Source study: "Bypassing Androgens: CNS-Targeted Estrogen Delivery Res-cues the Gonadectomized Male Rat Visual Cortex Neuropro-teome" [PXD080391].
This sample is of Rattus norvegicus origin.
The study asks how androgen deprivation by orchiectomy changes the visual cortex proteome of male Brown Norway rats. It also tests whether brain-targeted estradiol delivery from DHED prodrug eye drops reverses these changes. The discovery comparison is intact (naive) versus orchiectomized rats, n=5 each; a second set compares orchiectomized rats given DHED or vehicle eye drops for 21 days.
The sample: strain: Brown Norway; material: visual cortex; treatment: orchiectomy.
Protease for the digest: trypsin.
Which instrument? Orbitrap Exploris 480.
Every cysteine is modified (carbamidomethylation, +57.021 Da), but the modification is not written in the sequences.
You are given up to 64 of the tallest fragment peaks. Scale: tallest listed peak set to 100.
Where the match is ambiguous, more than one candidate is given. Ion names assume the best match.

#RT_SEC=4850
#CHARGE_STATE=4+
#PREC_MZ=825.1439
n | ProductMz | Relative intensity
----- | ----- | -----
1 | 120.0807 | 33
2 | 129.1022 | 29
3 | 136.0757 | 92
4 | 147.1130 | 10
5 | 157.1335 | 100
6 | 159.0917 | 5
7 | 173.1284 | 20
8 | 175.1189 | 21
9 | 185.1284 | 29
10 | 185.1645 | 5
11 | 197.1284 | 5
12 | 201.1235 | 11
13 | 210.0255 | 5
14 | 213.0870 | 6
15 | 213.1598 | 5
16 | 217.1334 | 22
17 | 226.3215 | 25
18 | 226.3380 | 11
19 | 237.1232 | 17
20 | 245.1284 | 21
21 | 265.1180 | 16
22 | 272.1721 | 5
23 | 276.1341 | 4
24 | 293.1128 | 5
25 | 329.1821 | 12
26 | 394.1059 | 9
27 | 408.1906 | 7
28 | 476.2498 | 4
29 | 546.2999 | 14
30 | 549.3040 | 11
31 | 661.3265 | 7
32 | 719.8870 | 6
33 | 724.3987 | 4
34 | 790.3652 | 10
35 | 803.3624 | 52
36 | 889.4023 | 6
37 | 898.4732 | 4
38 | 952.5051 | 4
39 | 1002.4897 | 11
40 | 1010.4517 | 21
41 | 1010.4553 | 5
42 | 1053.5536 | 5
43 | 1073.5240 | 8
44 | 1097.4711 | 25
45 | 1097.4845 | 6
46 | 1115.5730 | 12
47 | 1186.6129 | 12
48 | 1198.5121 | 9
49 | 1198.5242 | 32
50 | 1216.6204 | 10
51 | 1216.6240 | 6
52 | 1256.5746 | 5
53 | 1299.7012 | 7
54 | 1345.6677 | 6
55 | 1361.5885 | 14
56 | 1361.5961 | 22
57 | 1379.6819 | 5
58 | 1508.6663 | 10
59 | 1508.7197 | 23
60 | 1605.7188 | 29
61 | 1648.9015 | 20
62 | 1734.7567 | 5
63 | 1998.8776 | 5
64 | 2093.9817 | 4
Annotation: 120.0807 (immonium F), 136.0757 (immonium Y), 157.1335 (a2), 175.1189 (y1), 185.1284 (b2), 213.0870 (int. PD), 217.1334 (int. PF-CO), 237.1232 (int. TY-CO), 245.1284 (int. PF), 265.1180 (int. TY), 293.1128 (int. YE), 408.1906 (int. PFY), 546.2999 (y4), 661.3265 (y5), 790.3652 (y6), 803.3624 (y13++), 1010.4553 (y8), 1073.5240 (b9), 1097.4845 (y9), 1186.6129 (b10), 1198.5242 (y10), 1299.7012 (b11), 1361.5961 (y11), 1508.6663 (y12), 1605.7188 (y13), 1734.7567 (y14), 1998.8776 (y16)
Sequence: AIYDIERPDLITYEPFYTSGYEDKQDR (high)
Modifications: none
Monoisotopic mass: 3296.5514 Da
Matched intensity: 61%
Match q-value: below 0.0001
Taxon: Rattus norvegicus
Measured neutral mass: 3296.546 Da
Stretches of unproven order: A1-I2, Y3-D9, T12-Y13, G20-Y21, K24-D26